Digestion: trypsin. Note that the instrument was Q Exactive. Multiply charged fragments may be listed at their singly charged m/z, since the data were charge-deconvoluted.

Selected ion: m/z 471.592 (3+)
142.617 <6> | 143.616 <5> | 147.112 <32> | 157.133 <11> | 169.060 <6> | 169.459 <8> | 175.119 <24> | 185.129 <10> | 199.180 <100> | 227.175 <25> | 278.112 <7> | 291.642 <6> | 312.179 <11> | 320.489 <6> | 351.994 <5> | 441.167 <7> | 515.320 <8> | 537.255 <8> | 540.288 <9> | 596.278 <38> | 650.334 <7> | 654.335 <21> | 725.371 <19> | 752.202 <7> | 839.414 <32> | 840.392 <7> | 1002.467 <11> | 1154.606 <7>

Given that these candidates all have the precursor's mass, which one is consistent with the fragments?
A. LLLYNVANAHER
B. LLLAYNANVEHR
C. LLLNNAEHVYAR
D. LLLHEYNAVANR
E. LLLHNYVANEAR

Select B (LLLAYNANVEHR).

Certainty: 0.99
Peak identities: 157.133 (int(LA-CO)), 175.119 (y1), 185.129 (int(LA)), 199.180 (a2), 227.175 (b2), 278.112 (int(YN)), 312.179 (y2), 537.255 (y9^2+), 540.288 (y4), 650.334 (y11^2+), 654.335 (y5), 725.371 (y6), 839.414 (y7), 1002.467 (y8)